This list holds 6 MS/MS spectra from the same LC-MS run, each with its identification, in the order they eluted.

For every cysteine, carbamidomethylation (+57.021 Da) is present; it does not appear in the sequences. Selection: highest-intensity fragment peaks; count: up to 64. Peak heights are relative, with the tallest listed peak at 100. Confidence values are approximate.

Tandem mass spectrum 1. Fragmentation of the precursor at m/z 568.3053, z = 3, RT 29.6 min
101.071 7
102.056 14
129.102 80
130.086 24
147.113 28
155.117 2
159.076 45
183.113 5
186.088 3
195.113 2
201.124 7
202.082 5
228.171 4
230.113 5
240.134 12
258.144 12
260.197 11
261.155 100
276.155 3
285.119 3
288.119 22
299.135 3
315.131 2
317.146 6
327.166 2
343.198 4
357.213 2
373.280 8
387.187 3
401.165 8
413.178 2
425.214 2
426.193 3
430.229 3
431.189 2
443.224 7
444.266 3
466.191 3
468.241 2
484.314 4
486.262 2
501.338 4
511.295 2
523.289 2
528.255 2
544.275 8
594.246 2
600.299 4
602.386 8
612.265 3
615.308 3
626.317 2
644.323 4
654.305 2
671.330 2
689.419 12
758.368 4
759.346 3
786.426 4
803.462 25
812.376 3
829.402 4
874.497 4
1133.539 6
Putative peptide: SAEVKENAANSTQLIK - very strong, 99%
Chemical formula: C71H123N21O27
Error: +2.5 ppm
Share of listed intensity explained: 62%
Precursor neutral mass: 1701.894 Da
Stretches of unproven order: S1-A2
Peak identities: 147.11 y1, 260.20 y2, 373.28 y3, 501.34 y4, 602.39 y5, 689.42 y6, 803.46 y7, 874.50 y8, 159.08 b2, 288.12 b3, 387.19 b4, 258.14 b5^2, 644.32 b6, 758.37 b7, 829.40 b8, 129.10 y1-H2O, 130.09 y1-NH3, 484.31 y4-NH3, 626.32 b6-H2O, 812.38 b8-NH3, 299.14 int. STQ-H2O, 315.13 int. ENA, 317.15 int. STQ, 343.20 int. TQL, 357.21 int. EVK, 430.23 int. STQL, 431.19 int. NSTQ, 443.22 int. KENA, 101.07 immonium Q, 102.06 immonium E

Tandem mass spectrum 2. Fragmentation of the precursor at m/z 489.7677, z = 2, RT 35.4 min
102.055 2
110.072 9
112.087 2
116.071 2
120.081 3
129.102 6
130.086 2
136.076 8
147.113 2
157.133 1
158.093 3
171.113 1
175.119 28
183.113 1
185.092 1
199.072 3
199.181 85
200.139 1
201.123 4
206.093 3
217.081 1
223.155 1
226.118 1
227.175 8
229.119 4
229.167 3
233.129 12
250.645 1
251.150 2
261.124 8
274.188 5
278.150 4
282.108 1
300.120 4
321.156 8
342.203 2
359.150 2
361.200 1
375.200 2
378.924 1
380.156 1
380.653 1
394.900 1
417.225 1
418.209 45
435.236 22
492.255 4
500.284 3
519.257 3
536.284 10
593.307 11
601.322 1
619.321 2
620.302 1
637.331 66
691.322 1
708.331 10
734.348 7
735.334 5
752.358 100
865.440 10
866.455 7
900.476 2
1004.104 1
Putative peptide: LIDTTPYR - very strong, 99%
Chemical formula: C44H71N11O14
Error: +2.7 ppm
Share of listed intensity explained: 80%
Precursor neutral mass: 977.521 Da
Stretches of unproven order: P6-Y7
Peak identities: 175.12 y1, 435.24 y3, 536.28 y4, 637.33 y5, 752.36 y6, 865.44 y7, 227.18 b2, 342.20 b3, 158.09 y1-NH3, 321.16 y2-NH3, 417.23 y3-H2O, 418.21 y3-NH3, 519.26 y4-NH3, 619.32 y5-H2O, 620.30 y5-NH3, 734.35 y6-H2O, 735.33 y6-NH3, 199.18 a2, 199.07 int. DT-H2O, 201.12 int. ID-CO, 217.08 int. DT, 229.12 int. ID, 233.13 int. PY-CO, 261.12 int. PY, 112.09 immonium R-NH3, 136.08 immonium Y

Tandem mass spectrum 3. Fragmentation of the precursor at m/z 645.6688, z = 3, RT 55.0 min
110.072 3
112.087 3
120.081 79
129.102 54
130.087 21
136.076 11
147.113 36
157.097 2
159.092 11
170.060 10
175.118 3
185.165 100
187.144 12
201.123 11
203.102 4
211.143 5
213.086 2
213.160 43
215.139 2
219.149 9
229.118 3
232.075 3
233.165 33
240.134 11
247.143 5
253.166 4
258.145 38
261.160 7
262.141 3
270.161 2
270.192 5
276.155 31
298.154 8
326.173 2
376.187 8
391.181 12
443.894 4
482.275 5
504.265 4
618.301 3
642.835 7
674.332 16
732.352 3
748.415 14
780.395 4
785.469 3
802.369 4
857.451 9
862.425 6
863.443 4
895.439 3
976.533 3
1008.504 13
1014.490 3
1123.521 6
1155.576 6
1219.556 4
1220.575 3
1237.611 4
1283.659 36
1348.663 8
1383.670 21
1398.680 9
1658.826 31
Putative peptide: IVFIDIRPDTM[Oxidation]NIDEK - strong, 90%
Chemical formula: C85H139N21O28S
Error: +1.4 ppm
Share of listed intensity explained: 68%
Precursor neutral mass: 1933.985 Da
Stretches of unproven order: I1-V2, F3-D5, I6-N12
Peak identities: 147.11 y1, 276.16 y2, 391.18 y3, 504.27 y4, 674.33 y11^2, 213.16 b2, 129.10 y1-H2O, 130.09 y1-NH3, 258.15 y2-H2O, 1283.66 y11-CH4SO, 1398.68 y12-CH4SO, 185.17 a2, 201.12 int. ID-CO, 213.09 int. PD, 219.15 int. VF-CO, 229.12 int. ID, 233.17 int. FI-CO, 247.14 int. VF, 261.16 int. FI, 270.19 int. IR, 376.19 int. FID, 482.28 int. DIRP, 112.09 immonium R-NH3, 120.08 immonium F

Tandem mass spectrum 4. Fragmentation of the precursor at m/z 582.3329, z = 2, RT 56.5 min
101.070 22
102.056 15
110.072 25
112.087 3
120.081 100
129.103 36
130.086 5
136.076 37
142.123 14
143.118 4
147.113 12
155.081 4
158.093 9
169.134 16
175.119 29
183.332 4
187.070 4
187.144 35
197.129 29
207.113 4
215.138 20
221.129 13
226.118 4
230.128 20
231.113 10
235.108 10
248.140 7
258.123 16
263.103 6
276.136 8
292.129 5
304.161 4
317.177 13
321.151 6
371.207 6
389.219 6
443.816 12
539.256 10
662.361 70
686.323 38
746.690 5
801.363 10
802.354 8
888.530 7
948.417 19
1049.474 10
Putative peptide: QFLIPVYQR - strong, 90%
Chemical formula: C56H86N14O13
Error: +1.2 ppm
Share of listed intensity explained: 49%
Precursor neutral mass: 1162.651 Da
Stretches of unproven order: Q1-F2, P5-Q8
Peak identities: 175.12 y1, 662.36 y5, 888.53 y7, 276.14 b2, 389.22 b3, 158.09 y1-NH3, 258.12 b2-H2O, 371.21 b3-H2O, 101.07 a1, 248.14 a2, 169.13 int. PV-CO, 197.13 int. PV, 292.13 int. YQ, 112.09 immonium R-NH3, 120.08 immonium F, 136.08 immonium Y
Probably mixed in: ITFDFSNYR (2+), giving 215.14 b2, 539.26 y4, 686.32 y5, 948.42 y7, 1049.47 y8

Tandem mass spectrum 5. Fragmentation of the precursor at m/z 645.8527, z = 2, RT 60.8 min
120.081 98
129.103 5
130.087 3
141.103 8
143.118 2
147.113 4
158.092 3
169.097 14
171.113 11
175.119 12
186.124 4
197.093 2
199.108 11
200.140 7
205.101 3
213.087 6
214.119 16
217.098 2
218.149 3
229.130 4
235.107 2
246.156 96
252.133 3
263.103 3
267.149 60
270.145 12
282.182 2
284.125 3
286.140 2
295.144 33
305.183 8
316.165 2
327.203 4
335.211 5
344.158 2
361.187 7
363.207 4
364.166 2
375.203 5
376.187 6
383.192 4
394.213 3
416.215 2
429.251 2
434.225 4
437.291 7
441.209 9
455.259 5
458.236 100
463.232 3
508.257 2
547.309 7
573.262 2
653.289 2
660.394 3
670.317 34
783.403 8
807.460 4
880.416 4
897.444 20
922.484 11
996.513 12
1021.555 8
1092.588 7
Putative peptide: TPAVDFILESAK - very strong, 99%
Chemical formula: C59H95N13O19
Error: +3.2 ppm
Share of listed intensity explained: 30%
Precursor neutral mass: 1289.691 Da
Stretches of unproven order: T1-P2
Peak identities: 147.11 y1, 218.15 y2, 305.18 y3, 434.23 y4, 547.31 y5, 660.39 y6, 807.46 y7, 922.48 y8, 1021.56 y9, 1092.59 y10, 199.11 b2, 270.15 b3, 129.10 y1-H2O, 130.09 y1-NH3, 200.14 y2-H2O, 416.22 y4-H2O, 252.13 b3-H2O, 171.11 a2, 286.14 int. AVD, 376.19 int. DFI, 383.19 int. PAVD, 120.08 immonium F
Probably mixed in: FFVNLPDPDAR (2+), giving 175.12 y1, 246.16 y2, 295.14 b2, 394.21 b3, 458.24 y4, 508.26 b4, 573.26 y5, 670.32 y6, 783.40 y7, 897.44 y8, 996.51 y9

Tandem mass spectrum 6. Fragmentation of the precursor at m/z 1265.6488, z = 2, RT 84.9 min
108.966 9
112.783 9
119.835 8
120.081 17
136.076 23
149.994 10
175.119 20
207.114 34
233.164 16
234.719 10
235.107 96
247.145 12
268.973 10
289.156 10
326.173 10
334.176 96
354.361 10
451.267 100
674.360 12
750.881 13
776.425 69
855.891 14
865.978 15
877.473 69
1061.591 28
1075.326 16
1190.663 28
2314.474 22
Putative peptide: AYVFIANGFEEVEAITPIDYLR - strong, 90%
Chemical formula: C119H176N26O35
Error: +1.5 ppm
Share of listed intensity explained: 77%
Precursor neutral mass: 2529.283 Da
Stretches of unproven order: A1-Y2, F4-V12, A14-I15, P17-D19, Y20-L21
Peak identities: 175.12 y1, 451.27 y3, 776.43 y6, 877.47 y7, 1061.59 y9, 1190.66 y10, 235.11 b2, 334.18 b3, 207.11 a2, 247.15 int. VF, 326.17 int. PID, 120.08 immonium F, 136.08 immonium Y

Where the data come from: The protein sample was treated with trypsin for digestion. MS instrument: Q Exactive.